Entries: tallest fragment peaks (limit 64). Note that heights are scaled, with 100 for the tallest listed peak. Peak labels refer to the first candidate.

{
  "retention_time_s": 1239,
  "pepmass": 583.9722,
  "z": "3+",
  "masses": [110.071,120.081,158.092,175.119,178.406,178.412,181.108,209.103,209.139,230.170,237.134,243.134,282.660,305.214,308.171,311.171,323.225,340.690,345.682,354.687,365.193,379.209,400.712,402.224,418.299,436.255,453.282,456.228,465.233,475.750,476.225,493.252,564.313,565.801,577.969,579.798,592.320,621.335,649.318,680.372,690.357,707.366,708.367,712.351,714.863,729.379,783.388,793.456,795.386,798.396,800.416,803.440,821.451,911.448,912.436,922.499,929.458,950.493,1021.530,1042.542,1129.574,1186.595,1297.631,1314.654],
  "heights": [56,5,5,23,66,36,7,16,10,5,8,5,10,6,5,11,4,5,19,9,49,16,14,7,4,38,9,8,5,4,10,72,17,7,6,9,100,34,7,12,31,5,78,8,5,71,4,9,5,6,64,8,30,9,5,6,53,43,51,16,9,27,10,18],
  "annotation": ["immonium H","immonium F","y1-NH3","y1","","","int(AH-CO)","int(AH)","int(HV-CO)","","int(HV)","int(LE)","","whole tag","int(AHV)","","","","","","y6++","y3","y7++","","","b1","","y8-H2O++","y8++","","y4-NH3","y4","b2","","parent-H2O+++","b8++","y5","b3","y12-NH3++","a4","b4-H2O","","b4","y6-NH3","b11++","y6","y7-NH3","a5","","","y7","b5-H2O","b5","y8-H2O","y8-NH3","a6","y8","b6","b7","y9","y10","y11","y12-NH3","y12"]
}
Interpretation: [TMTpro]-MQGSLEAHVNGFR (0.99)
Modifications: a TMTpro tag on the N-terminus; Molecular formula: C69[13C]7H121N21[15N]2O22S; Calculated monoisotopic mass: 1748.8953 Da; Precursor mass error: -0.3 ppm; Bonds covered: 12 of 12; Observed mass: 1748.895 Da; Order not fixed by the main ion series: none

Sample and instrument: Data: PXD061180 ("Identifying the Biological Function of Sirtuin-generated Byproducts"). The sample analysed here came from Homo sapiens. The sample: strain: HCT116; material: cell lysate; extract: soluble fraction after 48-58 °C heat gradient; multiplexed treatments: water control, O-acetyl-ADP-ribose, ADP-ribose, nicotinamide, NAD, AMP (1 mM each). The protease used was trypsin. Run on Orbitrap Fusion Lumos, fragmented with HCD.